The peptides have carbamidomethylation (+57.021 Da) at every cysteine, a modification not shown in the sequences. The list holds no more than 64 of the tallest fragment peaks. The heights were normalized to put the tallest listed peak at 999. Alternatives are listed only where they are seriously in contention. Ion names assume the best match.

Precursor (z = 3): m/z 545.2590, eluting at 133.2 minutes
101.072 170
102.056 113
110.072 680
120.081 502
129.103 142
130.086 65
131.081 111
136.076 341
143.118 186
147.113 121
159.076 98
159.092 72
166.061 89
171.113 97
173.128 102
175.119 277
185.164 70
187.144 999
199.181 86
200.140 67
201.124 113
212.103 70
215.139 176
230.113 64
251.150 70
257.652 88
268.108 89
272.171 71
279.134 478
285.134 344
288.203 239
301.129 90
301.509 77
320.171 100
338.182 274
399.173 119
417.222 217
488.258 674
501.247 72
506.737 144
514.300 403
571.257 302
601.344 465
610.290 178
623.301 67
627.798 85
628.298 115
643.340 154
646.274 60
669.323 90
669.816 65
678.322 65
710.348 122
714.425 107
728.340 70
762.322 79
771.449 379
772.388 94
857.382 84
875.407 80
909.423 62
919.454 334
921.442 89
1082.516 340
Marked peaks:
y2: 279.134
b2: 285.134
b3: 399.173
b6: 762.322
b7: 875.407
b8++: 506.737
b9++: 571.257
b10++: 627.798
b11++: 678.322
b11-H2O++: 669.323
b11-NH3++: 669.816
imm E: 102.056
imm H: 110.072
imm F: 120.081
imm Y: 136.076
b10++ M+1: 628.298
First choice: FHNFTDLHELTPY
Assignment confidence: confident, 99%
Modified residues: none | Molecular formula: C77H104N18O22 | Explained intensity: 30% | From protein: Structural maintenance of chromosomes protein 5 (SMC5, Q5ZJY5) | Specificity: one end was not made by the enzyme | Order taken from the database: F1-H2, F4-D6, P12-Y13

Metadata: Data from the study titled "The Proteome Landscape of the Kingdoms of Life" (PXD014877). Experimental condition: organism: Gallus gallus; fraction: high-pH fraction 7. The peptides result from digestion with trypsin. Instrument = Q Exactive; fragmentation = HCD.